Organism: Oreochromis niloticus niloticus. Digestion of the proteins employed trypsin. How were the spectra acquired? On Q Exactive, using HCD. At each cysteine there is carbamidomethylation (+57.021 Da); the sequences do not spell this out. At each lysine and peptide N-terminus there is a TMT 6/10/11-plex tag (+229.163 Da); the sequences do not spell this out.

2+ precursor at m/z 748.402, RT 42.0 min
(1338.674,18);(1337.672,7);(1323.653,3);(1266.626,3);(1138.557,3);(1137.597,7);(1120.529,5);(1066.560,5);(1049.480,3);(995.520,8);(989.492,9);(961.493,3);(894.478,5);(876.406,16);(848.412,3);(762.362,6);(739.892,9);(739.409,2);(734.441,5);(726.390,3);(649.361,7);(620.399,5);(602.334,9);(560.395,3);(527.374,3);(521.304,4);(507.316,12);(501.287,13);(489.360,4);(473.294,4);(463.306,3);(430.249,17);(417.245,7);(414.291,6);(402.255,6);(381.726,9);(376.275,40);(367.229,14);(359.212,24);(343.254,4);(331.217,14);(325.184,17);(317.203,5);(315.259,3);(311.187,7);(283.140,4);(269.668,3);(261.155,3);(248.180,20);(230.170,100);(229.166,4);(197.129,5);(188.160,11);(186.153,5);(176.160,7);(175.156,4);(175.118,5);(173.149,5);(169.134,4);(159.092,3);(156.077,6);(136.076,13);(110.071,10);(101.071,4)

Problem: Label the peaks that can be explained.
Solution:
m/z 376.275: y1
m/z 507.316: y2
m/z 620.399: y3
m/z 734.441: y4
m/z 894.478: y5
m/z 995.520: y6
m/z 1066.560: y7
m/z 1137.597: y8
m/z 359.212: b1
m/z 430.249: b2
m/z 501.287: b3
m/z 602.334: b4
m/z 762.362: b5
m/z 876.406: b6
m/z 989.492: b7
m/z 1120.529: b8
m/z 331.217: a1
m/z 402.255: a2
m/z 473.294: a3
m/z 848.412: a6
m/z 961.493: a7
m/z 739.892: precursor-NH3²⁺
m/z 230.170: cleaved tag

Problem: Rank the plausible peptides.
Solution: EAATCNLMK
Estimated probability: 99%

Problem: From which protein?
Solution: Protein phosphatase 2, regulatory subunit A, beta a (PPP2R1B, I3JFS5), residues 547 to 555.